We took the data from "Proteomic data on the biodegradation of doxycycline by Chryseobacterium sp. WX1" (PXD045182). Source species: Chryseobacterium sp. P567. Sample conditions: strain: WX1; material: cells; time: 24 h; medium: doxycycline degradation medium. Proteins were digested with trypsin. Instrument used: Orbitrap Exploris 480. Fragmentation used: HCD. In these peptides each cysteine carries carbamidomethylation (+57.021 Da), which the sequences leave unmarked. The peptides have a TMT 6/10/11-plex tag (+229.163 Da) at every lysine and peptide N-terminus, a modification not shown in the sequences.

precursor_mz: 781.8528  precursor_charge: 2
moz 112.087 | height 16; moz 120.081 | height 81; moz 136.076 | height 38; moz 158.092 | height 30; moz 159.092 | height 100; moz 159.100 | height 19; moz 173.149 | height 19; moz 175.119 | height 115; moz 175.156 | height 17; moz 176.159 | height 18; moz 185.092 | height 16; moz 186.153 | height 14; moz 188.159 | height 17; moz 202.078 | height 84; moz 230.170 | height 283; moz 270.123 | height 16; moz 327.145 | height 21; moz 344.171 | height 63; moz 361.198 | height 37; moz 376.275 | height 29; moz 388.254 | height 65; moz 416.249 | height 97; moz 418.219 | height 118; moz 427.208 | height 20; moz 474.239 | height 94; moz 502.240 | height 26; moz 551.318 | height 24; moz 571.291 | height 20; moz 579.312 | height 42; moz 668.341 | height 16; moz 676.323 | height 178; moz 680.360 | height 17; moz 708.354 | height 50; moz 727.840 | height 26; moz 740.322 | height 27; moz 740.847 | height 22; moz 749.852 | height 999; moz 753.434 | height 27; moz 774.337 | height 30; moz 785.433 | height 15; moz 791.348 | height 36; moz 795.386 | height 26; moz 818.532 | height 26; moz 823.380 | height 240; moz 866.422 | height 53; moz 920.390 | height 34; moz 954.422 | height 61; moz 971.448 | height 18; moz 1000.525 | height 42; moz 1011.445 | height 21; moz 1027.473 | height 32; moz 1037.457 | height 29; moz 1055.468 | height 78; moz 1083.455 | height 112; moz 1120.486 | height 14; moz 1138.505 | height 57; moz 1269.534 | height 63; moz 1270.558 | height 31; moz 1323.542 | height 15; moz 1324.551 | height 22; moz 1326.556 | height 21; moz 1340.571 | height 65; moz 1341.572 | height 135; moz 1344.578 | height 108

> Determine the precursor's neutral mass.
Applying (m/z − 1.00728) × 2 yields 1561.691 Da.

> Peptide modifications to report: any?
Yes. Modification list: oxidation on M7.

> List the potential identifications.
WYEDMTM[Oxidation]WR (confident, 99%)

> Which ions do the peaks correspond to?
y1	175.119
y2	361.198
y5	740.322
b1	416.249
b2	579.312
b3	708.354
b4	823.380
b5	954.422
b6	1055.468
y1-17	158.092
y2-17	344.171
y5-64	676.323
y6-64	791.348
y7-64	920.390
y8-64	1083.455
b6-18	1037.457
b7-64	1138.505
a1	388.254
a2	551.318
a3	680.360
a4	795.386
a6	1027.473
precursor-64(2+)	749.852
R-17 immonium	112.087
Y immonium	136.076
W immonium	159.092
tag ion	230.170

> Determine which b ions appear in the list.
b1, b2, b3, b4, b5 and b6.